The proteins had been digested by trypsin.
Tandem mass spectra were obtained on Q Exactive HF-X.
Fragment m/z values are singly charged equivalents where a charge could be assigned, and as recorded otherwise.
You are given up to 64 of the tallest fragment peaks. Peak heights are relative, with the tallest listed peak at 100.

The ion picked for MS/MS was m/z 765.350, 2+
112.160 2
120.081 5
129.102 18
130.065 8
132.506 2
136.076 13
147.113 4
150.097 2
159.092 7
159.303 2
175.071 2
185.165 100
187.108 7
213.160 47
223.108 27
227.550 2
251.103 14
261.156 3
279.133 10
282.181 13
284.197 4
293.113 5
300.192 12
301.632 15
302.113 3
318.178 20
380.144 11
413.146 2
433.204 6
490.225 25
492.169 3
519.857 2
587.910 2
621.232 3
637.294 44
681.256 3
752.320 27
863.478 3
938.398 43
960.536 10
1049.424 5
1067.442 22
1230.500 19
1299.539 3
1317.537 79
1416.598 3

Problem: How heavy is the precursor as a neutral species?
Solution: Applying (m/z − 1.00728) × 2 yields 1528.685 Da.

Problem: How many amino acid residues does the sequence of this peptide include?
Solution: 13 residues in total.

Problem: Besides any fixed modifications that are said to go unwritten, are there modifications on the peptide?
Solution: No modification to report.

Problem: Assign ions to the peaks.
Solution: 147.11 y_1; 261.16 y_2; 318.18 y_3; 433.20 y_4; 490.23 y_5; 637.29 y_6; 752.32 y_7; 938.40 y_8; 1067.44 y_9; 1230.50 y_10; 1317.54 y_11; 1416.60 y_12; 213.16 b_2; 300.19 b_3; 129.10 y_1-H2O; 1049.42 y_9-H2O; 282.18 b_3-H2O; 185.17 a_2; 187.11 internal VS; 223.11 internal SY-CO; 251.10 internal SY; 293.11 internal YE; 302.11 internal WD; 380.14 internal SYE; 120.08 F immonium; 136.08 Y immonium; 159.09 W immonium

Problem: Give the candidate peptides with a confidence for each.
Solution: IVSYEWDFGDGNK
How sure: 0.99
Next best: -

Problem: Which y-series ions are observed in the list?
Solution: y1, y2, y3, y4, y5, y6, y7, y8, y9, y10, y11 and y12.